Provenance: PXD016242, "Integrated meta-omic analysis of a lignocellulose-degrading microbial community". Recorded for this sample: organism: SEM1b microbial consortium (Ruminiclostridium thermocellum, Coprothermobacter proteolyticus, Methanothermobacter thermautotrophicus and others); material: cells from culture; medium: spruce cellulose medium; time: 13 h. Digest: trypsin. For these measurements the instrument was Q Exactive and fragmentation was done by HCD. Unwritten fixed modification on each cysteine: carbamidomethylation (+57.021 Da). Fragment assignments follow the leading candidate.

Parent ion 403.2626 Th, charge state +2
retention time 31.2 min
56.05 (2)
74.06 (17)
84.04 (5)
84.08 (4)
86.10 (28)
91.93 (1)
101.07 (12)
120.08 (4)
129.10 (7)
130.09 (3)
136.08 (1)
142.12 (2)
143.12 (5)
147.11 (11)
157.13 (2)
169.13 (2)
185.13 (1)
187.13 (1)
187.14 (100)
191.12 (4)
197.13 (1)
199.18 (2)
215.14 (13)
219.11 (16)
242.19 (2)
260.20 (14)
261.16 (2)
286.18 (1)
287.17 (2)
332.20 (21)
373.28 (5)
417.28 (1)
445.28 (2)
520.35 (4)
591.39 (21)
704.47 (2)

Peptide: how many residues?
Length: 7 residues.

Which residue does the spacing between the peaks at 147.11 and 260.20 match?
Difference 113.09, in line with leucine or isoleucine (L/I) (residue mass 113.08).

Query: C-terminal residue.
K, that is, lysine.

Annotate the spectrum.
- 147.11: y1
- 260.20: y2
- 373.28: y3
- 520.35: y4
- 591.39: y5
- 704.47: y6
- 215.14: b2
- 286.18: b3
- 129.10: y1-H2O
- 130.09: y1-NH3
- 242.19: y2-H2O
- 197.13: b2-H2O
- 74.06: a1
- 187.14: a2
- 157.13: int(LA-CO)
- 185.13: int(LA)
- 191.12: int(AF-CO)
- 219.11: int(AF)
- 261.16: int(FL)
- 332.20: int(LAF)
- 445.28: int(LAFL)
- 84.08: Imm-K-NH3
- 86.10: Imm-L/I
- 120.08: Imm-F

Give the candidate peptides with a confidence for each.
TLAFLLK (confidence 0.99)

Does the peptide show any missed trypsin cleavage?
There are none.

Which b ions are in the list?
b2 and b3.

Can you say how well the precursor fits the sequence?
The m/z should be 403.2627 in theory, so the error is -0.3 ppm.